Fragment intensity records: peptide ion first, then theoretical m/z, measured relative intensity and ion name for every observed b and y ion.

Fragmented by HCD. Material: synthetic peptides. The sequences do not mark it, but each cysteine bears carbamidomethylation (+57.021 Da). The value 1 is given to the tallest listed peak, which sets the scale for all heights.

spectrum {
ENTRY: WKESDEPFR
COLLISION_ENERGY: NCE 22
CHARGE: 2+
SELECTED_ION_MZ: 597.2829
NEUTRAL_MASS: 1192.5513
# M/Z	Relative intensity	label
175.119	0.026	y1
315.182	0.276	b2
419.240	0.094	y3
444.224	0.142	b3
504.243	0.263	y8++
531.256	0.024	b4
548.283	0.261	y4
646.283	0.179	b5
663.310	0.054	y5
750.342	0.244	y6
775.326	0.053	b6
879.384	1.000	y7
1007.479	0.057	y8
}

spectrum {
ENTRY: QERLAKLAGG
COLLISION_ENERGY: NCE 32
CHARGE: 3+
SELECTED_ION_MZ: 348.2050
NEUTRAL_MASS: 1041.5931
# M/Z	Relative intensity	label
133.061	0.708	y2
204.098	0.118	y3
393.253	0.036	y8++
420.259	0.041	b7++
445.277	0.168	y5
457.775	0.079	y9++
516.314	0.097	y6
527.294	0.059	b4
598.331	1.000	b5
726.426	0.067	b6
}

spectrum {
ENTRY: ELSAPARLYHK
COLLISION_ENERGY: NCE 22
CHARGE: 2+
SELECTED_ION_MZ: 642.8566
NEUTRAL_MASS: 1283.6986
# M/Z	Relative intensity	label
147.113	0.189	y1
243.134	0.147	b2
284.172	0.128	y2
442.759	0.115	y7++
521.793	0.413	y9++
569.804	1.000	b10++
578.335	0.398	y10++
884.510	0.688	y7
1001.541	0.486	b9
1042.579	0.371	y9
1138.600	0.371	b10
}

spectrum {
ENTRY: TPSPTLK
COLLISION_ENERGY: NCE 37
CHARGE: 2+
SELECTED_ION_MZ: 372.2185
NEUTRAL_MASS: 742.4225
# M/Z	Relative intensity	label
147.113	0.746	y1
199.108	0.711	b2
229.652	0.149	y4++
260.197	0.839	y2
286.140	0.372	b3
321.695	0.225	y6++
361.245	0.383	y3
383.193	0.172	b4
458.297	1.000	y4
484.240	0.023	b5
545.329	0.657	y5
642.382	0.077	y6
}

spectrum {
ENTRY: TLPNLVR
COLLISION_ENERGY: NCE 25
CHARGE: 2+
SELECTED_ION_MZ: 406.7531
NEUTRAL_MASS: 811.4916
# M/Z	Relative intensity	label
175.119	0.037	y1
215.139	0.151	b2
274.187	0.017	y2
299.687	0.758	y5++
356.229	0.011	y6++
387.271	0.082	y3
501.314	0.104	y4
598.367	1.000	y5
}

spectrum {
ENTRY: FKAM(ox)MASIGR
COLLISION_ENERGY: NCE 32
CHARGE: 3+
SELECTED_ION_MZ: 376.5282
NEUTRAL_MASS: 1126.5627
# M/Z	Relative intensity	label
175.119	0.554	y1
232.140	0.380	y2
247.625	0.061	b4++
276.171	0.076	b2
345.224	0.248	y3
347.208	0.041	b3
432.257	1.000	y4
490.754	0.027	y9++
494.243	0.120	b4
503.294	0.313	y5
625.284	0.036	b5
634.334	0.070	y6
}

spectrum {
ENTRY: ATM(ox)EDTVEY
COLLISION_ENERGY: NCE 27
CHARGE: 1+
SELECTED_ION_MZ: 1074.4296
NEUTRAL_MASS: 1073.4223
# M/Z	Relative intensity	label
173.092	0.019	b2
311.124	0.073	y2
320.127	0.269	b3
410.192	0.039	y3
449.170	0.395	b4
564.197	0.746	b5
665.245	1.000	b6
755.309	0.034	y6
764.313	0.663	b7
893.356	0.320	b8
}

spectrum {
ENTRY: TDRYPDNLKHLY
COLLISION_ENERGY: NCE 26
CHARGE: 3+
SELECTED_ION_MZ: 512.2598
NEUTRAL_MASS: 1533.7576
# M/Z	Relative intensity	label
182.081	0.574	y1
217.082	0.029	b2
268.627	0.019	b4++
280.663	0.008	y4++
295.165	0.258	y2
317.153	0.029	b5++
337.205	0.055	y5++
373.183	0.046	b3
374.667	0.141	b6++
394.227	0.319	y6++
431.688	0.087	b7++
432.224	0.090	y3
488.230	0.044	b8++
500.267	0.056	y8++
536.246	0.150	b4
552.278	0.008	b9++
560.319	0.233	y4
581.798	0.019	y9++
620.807	0.772	b10++
659.849	0.060	y10++
673.403	0.078	y5
677.349	1.000	b11++
717.362	0.089	y11++
748.326	0.280	b6
787.446	0.059	y6
862.369	0.135	b7
902.473	0.028	y7
975.453	0.037	b8
999.526	0.007	y8
1103.548	0.106	b9
}

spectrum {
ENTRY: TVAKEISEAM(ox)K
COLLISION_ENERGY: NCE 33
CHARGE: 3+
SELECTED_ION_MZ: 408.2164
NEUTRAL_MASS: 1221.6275
# M/Z	Relative intensity	label
147.113	1.000	y1
201.123	0.333	b2
294.148	0.216	y2
365.185	0.368	y3
476.244	0.123	y8++
494.228	0.137	y4
511.763	0.112	y9++
529.298	0.183	b5
581.260	0.342	y5
694.344	0.299	y6
823.387	0.400	y7
}

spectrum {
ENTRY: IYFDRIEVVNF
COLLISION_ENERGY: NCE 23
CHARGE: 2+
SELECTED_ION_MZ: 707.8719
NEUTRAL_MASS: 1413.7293
# M/Z	Relative intensity	label
166.086	0.132	y1
277.155	0.249	b2
280.129	1.000	y2
379.198	0.270	y3
424.223	0.020	b3
469.243	0.046	b7++
478.266	0.079	y4
518.777	0.229	b8++
539.250	0.009	b4
568.311	0.178	b9++
569.798	0.015	y9++
607.309	0.024	y5
625.332	0.281	b10++
651.330	0.009	y10++
695.351	0.035	b5
720.393	0.007	y6
808.435	0.060	b6
876.494	0.013	y7
937.478	0.210	b7
991.521	0.031	y8
1036.546	0.500	b8
1135.615	0.769	b9
1138.589	0.183	y9
1249.658	0.084	b10
1301.652	0.024	y10
}

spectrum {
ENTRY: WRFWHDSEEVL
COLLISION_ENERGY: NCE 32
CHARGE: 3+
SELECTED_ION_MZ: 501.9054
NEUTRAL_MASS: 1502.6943
# M/Z	Relative intensity	label
132.102	1.000	y1
231.170	0.044	y2
407.201	0.074	b5++
464.714	0.291	b6++
508.230	0.324	b7++
572.752	0.642	b8++
637.273	0.801	b9++
676.335	0.104	b4
686.807	0.108	b10++
813.394	0.146	b5
928.421	0.108	b6
1015.453	0.043	b7
1144.496	0.050	b8
1273.538	0.080	b9
}